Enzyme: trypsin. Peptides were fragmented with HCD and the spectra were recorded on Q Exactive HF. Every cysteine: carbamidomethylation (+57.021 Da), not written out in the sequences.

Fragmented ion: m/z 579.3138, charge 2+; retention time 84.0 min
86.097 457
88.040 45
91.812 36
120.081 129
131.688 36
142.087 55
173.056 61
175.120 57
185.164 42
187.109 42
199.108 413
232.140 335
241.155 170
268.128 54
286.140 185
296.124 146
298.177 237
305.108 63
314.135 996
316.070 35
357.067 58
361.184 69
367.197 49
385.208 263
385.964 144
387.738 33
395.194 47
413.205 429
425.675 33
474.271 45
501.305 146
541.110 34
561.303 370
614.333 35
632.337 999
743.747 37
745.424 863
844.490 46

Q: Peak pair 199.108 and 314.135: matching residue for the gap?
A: The gap amounts to 115.027; the matching residue is aspartate (D) at residue mass 115.027.

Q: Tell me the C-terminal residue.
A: R, arginine.

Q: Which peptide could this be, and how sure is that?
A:
  (+27.99)-LGDVIASLEGR: probable, 85%

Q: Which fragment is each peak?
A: imm L/I 86.097; imm D 88.040; b1+ 142.087; int GD 173.056; y1+ 175.120; b2+ 199.108; y2+ 232.140; a3+ 286.140; b3-H2O+ 296.124; b3+ 314.135; y3+ 361.184; a4+ 385.208; b4-H2O+ 395.194; b4+ 413.205; y4+ 474.271; y5+ 561.303; y6-H2O+ 614.333; y6+ 632.337; y7+ 745.424; y8+ 844.490

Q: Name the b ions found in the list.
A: b1, b2, b3 and b4.

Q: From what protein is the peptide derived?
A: Adenylate kinase (ADK1, A0A8S9A1C4), residues 11 to 21.

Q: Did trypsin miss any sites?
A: There are none.